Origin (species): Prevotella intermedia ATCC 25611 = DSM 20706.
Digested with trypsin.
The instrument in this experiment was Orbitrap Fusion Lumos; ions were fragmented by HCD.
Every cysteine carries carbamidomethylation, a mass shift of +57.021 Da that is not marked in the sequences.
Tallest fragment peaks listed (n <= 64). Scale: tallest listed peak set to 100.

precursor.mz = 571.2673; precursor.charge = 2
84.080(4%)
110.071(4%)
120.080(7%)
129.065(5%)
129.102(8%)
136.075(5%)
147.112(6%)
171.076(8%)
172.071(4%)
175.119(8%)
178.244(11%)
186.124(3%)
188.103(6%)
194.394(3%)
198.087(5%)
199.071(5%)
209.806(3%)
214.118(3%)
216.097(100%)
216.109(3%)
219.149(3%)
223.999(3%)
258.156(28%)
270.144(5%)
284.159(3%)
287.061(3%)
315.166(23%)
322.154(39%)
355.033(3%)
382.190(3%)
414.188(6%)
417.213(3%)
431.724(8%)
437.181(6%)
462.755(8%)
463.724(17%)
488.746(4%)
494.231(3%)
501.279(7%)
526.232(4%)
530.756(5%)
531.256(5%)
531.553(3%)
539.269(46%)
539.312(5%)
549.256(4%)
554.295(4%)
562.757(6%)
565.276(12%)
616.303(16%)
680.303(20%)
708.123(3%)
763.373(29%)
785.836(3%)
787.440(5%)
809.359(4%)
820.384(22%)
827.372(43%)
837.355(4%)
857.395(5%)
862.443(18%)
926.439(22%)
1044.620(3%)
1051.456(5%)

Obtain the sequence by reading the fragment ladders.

The 2+ precursor ion, m/z 571.2673, has neutral mass 1140.520 Da.

y ions: C-terminus first, starting mass water plus a proton (19.018):
y1 175.119: +156.101 = R
y2 322.154: +147.035 = M(+15.99)
y3 437.181: +115.027 = D
y4 565.276: +128.095 = K
y5 680.303: +115.027 = D
y6 827.372: +147.069 = F
y7 926.439: +99.067 = V
Gap between the last y ion and the whole peptide (MH+): 215.09 = possibly N + T, or Q + S (order not shown)

b ladder, read from the N-terminal end, beginning with a proton (1.007):
b2 216.097: +215.090 = possibly N + T, or Q + S (order not shown)
b3 315.166: +99.069 = V
b? 820.384: +505.218 = residues not identified by this step
What remains between the final b ion and the whole peptide (MH+, less water)? 303.13 = possibly M(+15.99) + R (order not shown)

Together the steps give {215.090}VFDKDM(+15.99)R, with each open stretch written as its mass.

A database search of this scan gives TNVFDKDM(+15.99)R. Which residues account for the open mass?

215.090 = TN (calculated 215.091)
Calculated mass 1140.523 Da; observed 1140.520 Da.

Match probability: 99%
Peak labels:
216.097 b2
539.269 prec-CH4SO²⁺
827.372 y6
322.154 y2
763.373 y6-CH4SO
258.156 y2-CH4SO
315.166 b3
820.384 b7
926.439 y7
680.303 y5
862.443 y7-CH4SO
463.724 y7²⁺
616.303 y5-CH4SO
565.276 y4
431.724 y7-CH4SO²⁺
175.119 y1
501.279 y4-CH4SO
120.080 Imm-F
562.757 prec-NH3²⁺
414.188 y6²⁺
437.181 y3
188.103 a2
198.087 b2-H2O
199.071 b2-NH3
84.080 Imm-K-NH3
809.359 y6-H2O
382.190 y6-CH4SO²⁺
186.124 internal NV-CO
214.118 internal NV